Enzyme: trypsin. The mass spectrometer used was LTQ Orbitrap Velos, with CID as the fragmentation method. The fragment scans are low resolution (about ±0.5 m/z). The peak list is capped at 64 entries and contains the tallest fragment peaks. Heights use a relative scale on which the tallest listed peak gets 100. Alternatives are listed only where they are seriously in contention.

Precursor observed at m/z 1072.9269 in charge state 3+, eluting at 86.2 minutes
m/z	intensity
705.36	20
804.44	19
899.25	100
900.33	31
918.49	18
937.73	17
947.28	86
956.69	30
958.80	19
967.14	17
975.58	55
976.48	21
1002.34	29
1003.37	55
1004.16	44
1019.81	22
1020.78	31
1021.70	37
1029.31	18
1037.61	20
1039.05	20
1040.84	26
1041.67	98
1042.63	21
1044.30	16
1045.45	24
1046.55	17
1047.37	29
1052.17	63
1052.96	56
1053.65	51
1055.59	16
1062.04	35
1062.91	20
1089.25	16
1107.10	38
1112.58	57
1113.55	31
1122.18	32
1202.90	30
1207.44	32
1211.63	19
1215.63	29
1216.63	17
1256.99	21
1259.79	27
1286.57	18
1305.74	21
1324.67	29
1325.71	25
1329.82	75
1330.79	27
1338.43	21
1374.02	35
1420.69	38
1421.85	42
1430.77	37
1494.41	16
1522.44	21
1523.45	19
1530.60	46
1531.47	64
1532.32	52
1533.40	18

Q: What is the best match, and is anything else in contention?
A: [+229.1629]-QLASALSYLEDK[+229.1629]DLVHGNVC[+125.0477]TK[+229.1629]
Confidence in the match: 99%

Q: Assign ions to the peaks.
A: 705.36 (y_3); 804.44 (y_4); 918.49 (y_5); 975.58 (y_6); 1112.58 (y_7); 1211.63 (y_8); 1324.67 (y_9); 899.25 (y_11++); 956.69 (y_12++); 1202.90 (y_16++); 1338.43 (y_19++); 1374.02 (y_20++); 1305.74 (b_10); 1420.69 (b_11); 947.28 (b_13++); 1207.44 (b_18++); 1256.99 (b_19++); 1044.30 (b_15-H2O++); 976.48 (y_6 iso1); 1113.55 (y_7 iso1); 1325.71 (y_9 iso1)